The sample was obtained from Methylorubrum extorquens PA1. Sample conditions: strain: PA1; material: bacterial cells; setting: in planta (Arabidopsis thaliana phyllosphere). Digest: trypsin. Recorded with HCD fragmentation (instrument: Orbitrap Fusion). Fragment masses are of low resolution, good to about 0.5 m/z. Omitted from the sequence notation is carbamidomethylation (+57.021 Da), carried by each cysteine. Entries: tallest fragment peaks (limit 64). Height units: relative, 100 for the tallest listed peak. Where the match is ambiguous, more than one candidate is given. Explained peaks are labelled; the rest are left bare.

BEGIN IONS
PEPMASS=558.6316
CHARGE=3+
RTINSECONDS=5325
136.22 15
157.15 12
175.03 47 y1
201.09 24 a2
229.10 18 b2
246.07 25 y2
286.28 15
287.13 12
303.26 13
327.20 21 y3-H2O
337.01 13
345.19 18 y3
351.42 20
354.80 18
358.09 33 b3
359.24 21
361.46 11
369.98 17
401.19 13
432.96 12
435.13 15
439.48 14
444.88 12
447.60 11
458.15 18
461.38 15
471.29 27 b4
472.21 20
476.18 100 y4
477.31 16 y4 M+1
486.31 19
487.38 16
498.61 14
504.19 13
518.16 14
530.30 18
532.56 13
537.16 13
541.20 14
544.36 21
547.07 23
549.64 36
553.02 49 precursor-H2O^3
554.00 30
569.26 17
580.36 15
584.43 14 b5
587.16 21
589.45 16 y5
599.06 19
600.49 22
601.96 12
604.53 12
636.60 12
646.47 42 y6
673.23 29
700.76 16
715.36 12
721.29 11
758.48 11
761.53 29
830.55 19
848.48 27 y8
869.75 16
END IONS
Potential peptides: {"LDEIIEISDGIMVAR": 0.99}
Calculated mass: 1672.8706 Da; Precursor error: +1.4 ppm; Cleavages seen: 11 of 14; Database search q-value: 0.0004; Order not shown by the fragments: L1-D2, E6-I7, S8-D9